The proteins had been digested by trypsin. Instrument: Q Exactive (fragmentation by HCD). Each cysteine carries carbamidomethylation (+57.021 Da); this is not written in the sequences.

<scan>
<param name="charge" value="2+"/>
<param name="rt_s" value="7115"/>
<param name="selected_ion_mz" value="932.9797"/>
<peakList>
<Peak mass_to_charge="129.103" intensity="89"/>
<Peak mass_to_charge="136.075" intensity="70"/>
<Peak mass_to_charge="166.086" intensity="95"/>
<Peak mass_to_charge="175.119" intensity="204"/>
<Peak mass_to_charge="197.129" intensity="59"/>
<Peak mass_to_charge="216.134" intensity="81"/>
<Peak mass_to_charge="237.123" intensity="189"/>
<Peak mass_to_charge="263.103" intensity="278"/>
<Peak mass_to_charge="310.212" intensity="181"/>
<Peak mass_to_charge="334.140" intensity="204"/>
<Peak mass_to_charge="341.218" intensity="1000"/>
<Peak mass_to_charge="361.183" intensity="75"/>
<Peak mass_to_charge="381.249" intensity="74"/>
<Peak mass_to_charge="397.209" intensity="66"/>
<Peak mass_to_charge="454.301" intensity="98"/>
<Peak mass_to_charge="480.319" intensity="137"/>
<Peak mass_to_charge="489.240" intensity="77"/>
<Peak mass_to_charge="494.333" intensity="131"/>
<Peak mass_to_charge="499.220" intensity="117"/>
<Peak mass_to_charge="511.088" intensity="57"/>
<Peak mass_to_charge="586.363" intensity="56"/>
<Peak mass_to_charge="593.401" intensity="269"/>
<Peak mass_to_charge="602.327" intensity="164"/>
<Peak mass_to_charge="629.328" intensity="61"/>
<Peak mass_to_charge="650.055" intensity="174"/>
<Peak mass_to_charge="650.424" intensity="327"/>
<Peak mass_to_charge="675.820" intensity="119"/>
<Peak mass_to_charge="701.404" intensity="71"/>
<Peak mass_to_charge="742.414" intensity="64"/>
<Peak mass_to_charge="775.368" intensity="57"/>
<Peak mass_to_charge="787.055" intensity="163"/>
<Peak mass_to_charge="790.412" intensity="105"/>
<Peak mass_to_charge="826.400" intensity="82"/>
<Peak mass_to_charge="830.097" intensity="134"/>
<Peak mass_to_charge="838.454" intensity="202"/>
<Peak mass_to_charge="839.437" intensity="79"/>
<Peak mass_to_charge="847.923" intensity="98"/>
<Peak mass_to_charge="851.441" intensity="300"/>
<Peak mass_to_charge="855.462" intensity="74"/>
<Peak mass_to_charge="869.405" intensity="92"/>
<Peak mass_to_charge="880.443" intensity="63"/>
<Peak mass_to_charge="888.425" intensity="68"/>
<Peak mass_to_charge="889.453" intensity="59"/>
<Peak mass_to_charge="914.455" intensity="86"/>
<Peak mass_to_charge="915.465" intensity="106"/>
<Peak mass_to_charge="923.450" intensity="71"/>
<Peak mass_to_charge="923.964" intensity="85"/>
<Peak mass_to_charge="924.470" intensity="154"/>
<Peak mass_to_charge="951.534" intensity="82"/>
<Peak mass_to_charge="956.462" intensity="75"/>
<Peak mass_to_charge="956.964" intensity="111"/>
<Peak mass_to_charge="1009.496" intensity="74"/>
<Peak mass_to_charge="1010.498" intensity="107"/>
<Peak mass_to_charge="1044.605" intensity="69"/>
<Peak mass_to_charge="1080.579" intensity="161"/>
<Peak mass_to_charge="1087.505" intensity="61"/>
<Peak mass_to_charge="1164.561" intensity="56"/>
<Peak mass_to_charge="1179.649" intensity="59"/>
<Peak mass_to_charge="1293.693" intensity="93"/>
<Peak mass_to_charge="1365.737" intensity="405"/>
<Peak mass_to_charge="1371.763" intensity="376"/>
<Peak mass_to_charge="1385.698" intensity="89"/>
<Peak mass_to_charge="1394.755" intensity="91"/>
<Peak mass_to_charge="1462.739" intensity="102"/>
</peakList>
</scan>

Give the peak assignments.
341.22 internal-VLQ, 175.12 y1, 838.45 y7, 602.33 y5, 1080.58 y9, 924.47 parent-NH3 2+, 790.41 y14 2+, 847.92 y15 2+, 1293.69 y11, 1394.76 y12, 923.96 parent-H2O 2+, 951.53 y8, 489.24 y4, 361.18 y3, 1009.50 b10-H2O, 701.40 y6, 1179.65 y10, 1164.56 b11

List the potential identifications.
AVDGQTNVEIHVLQGER
Estimated confidence: very high
Competing matches: -

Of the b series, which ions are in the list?
b11.